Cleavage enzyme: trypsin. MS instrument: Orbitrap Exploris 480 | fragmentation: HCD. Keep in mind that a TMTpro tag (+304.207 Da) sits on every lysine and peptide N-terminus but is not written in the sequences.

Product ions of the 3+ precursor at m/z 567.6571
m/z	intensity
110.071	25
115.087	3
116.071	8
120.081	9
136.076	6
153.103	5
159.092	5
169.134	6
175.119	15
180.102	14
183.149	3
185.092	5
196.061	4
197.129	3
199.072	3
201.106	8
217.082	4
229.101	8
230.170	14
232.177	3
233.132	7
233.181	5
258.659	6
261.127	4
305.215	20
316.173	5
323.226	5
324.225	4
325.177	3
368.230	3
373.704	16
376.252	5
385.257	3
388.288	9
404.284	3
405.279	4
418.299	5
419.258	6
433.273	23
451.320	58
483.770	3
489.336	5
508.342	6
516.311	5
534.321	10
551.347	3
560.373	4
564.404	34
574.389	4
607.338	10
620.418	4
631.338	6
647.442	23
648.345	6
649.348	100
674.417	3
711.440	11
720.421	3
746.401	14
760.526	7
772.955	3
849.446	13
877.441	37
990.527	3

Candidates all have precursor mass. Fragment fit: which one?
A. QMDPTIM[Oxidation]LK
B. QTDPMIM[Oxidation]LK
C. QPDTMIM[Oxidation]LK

The answer is B. b and y ion matches: 6 for A, 9 for B and 7 for C.

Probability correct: 0.99
Fragment assignments:
ion	m/z
int TD-H2O	199.07
int PM-CO	201.11
int TD	217.08
int PM	229.10
int IM[Oxidation]-CO	233.13
int IM[Oxidation]	261.13
intact tag	305.22
a1	405.28
b1	433.27
y1	451.32
b2-H2O	516.31
b2	534.32
y2	564.40
b3-H2O	631.34
y3-CH4SO	647.44
b3	649.35
y3	711.44
b4	746.40
y4-CH4SO	760.53
a5	849.45
b5	877.44
b6	990.53